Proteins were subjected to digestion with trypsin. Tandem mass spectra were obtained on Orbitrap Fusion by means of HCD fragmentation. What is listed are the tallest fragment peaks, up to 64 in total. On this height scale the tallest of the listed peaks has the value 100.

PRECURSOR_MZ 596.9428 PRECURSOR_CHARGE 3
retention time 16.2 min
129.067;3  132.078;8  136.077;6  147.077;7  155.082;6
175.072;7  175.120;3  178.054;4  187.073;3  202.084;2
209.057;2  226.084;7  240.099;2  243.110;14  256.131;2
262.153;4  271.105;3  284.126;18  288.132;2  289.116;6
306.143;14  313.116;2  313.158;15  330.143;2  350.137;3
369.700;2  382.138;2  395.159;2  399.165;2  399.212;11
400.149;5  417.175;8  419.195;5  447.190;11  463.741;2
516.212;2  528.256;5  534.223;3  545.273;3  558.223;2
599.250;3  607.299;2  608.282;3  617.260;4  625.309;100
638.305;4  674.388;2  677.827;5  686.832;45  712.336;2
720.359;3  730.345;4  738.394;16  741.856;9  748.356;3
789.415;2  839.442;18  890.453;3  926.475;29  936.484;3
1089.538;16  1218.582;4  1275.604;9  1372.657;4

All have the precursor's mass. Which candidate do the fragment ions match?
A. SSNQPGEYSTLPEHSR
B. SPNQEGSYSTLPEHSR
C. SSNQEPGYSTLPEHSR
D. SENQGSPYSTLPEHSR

The answer is A. How many b and y ions does each candidate match? 21 for A, 13 for B, 18 for C and 14 for D.

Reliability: firm
Annotated peaks: 136.077: immonium Y; 147.077: a2; 155.082: internal PG; 175.072: b2; 175.120: y1; 187.073: internal GE; 202.084: internal SN; 243.110: internal NQ; 262.153: y2; 271.105: b3-H2O; 284.126: internal PGE; 289.116: b3; 313.158: y5²⁺; 330.143: internal SNQ; 350.137: internal GEY; 369.700: y6²⁺; 399.165: b4-H2O; 399.212: y3; 400.149: b4-NH3; 417.175: b4; 447.190: internal PGEY; 463.741: y8²⁺; 528.256: y4; 534.223: internal PGEYS; 545.273: y9²⁺; 607.299: y5-H2O; 608.282: y5-NH3; 625.309: y5; 638.305: y11²⁺; 677.827: y12-H2O²⁺; 686.832: y12²⁺; 738.394: y6; 741.856: y13-H2O²⁺; 839.442: y7; 926.475: y8; 1089.538: y9; 1218.582: y10; 1275.604: y11; 1372.657: y12